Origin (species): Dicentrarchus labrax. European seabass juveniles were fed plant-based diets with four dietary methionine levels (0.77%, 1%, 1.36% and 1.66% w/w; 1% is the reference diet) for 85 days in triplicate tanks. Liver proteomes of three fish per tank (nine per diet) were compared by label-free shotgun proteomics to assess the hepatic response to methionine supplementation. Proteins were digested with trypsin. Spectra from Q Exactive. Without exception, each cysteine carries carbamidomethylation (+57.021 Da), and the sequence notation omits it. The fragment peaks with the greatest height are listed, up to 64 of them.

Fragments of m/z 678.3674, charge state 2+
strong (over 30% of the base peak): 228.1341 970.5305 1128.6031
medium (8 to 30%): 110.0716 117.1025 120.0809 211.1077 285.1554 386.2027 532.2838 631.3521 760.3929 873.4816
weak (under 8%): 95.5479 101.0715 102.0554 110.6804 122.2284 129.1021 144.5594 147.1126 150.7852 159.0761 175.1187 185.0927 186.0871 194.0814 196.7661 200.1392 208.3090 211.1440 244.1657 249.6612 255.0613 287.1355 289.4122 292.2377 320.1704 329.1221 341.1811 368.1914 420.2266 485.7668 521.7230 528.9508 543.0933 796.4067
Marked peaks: 175.1187 y1 +R; 532.2838 y4 +TQQ; 631.3521 y5 +V; 760.3929 y6 +E; 873.4816 y7 +L; 970.5305 y8 +P; 485.7668 y8^2+; 1128.6031 y10 +GT; 228.1341 b2 +VQ; 285.1554 b3 +G; 386.2027 b4 +T; 211.1077 b2-NH3; 368.1914 b4-H2O; 200.1392 a2; 159.0761 int(GT); 186.0871 int(QG); 211.1440 int(PL); 287.1355 int(QGT); 101.0715 Q immonium; 102.0554 E immonium
Interpretation: VQGTPLEVTQQR
P(correct): 0.99
Monoisotopic mass: 1354.7205 Da | Precursor error: -0.2 ppm | Matched intensity: 67% | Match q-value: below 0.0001 | Measured neutral mass: 1354.720 Da